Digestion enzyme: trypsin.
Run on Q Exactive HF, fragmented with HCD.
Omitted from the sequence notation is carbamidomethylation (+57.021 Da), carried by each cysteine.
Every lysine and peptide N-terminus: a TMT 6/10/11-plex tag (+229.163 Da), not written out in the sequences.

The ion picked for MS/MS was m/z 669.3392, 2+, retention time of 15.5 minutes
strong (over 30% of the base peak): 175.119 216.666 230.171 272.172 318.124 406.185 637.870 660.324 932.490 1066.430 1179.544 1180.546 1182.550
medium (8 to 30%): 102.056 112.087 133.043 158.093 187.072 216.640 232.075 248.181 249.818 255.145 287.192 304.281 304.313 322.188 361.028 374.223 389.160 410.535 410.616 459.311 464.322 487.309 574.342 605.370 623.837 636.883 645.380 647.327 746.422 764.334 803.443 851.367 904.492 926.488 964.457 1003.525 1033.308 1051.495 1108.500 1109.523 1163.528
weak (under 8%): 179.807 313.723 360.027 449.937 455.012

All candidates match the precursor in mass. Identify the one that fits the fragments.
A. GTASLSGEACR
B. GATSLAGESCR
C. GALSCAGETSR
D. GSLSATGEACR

The answer is D, GSLSATGEACR.

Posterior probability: 99%
Fragment ions:
immonium E	102.056
immonium R-NH3	112.087
immonium C(cam)	133.043
y1-NH3	158.093
y1	175.119
tag ion	230.171
b1	287.192
y2-NH3	318.124
b2	374.223
y3-NH3	389.160
y3	406.185
a3	459.311
b3	487.309
b4	574.342
b5	645.380
parent-H2O++	660.324
b6	746.422
y7	764.334
b7	803.443
y8	851.367
a8	904.492
b8	932.490
y9	964.457
b9	1003.525
y10	1051.495